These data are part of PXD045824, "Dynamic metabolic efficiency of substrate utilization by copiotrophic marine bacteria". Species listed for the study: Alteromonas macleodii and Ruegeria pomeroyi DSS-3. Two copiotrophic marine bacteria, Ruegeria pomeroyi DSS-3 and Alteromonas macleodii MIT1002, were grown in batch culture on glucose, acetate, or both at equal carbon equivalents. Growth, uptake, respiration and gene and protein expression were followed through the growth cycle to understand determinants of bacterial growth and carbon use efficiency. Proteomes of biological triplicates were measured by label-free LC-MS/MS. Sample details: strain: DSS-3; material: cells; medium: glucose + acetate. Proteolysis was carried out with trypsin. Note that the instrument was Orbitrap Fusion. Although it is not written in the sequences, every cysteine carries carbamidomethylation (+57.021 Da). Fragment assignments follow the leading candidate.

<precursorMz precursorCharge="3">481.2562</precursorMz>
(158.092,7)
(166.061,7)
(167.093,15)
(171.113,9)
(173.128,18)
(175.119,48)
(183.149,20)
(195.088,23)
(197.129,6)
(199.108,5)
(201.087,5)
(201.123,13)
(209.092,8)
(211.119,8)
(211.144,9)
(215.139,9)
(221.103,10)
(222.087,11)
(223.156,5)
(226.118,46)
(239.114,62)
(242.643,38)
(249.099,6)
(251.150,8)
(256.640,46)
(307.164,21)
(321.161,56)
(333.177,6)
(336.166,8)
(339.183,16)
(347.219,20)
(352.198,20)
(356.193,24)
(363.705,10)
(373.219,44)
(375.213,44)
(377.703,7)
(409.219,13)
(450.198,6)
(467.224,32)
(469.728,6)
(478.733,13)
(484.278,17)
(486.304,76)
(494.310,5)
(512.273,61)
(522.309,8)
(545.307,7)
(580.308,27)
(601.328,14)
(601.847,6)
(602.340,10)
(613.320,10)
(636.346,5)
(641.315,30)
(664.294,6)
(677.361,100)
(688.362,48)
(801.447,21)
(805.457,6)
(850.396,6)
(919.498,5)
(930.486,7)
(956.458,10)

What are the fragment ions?
- y1, 175.119
- y3, 373.219
- y4, 486.304
- y5, 601.328
- y6, 688.362
- y7, 801.447
- y8, 930.486
- b3, 375.213
- b4, 512.273
- b4^2, 256.640
- b5, 641.315
- b5^2, 321.161
- b6^2, 377.703
- b8, 956.458
- b8^2, 478.733
- y1-NH3, 158.092
- y3-NH3, 356.193
- b2-NH3, 211.119
- b8-H2O^2, 469.728
- a3, 347.219
- a4, 484.278
- a5, 613.320
- int. PT-CO, 171.113
- int. IS-CO, 173.128
- int. IP-CO, 183.149
- int. PT, 199.108
- int. IS, 201.123
- int. IP, 211.144

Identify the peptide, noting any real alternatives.
RAFHEISDIPTR (high, 99%)
Further peaks fit a co-eluting peptide: THLGLNKPIYER (3+), giving b2 239.114, b3 352.198, b4 409.219, y3 467.224, y4 580.308, b6 636.346, y5 677.361, y6 805.457, y7 919.498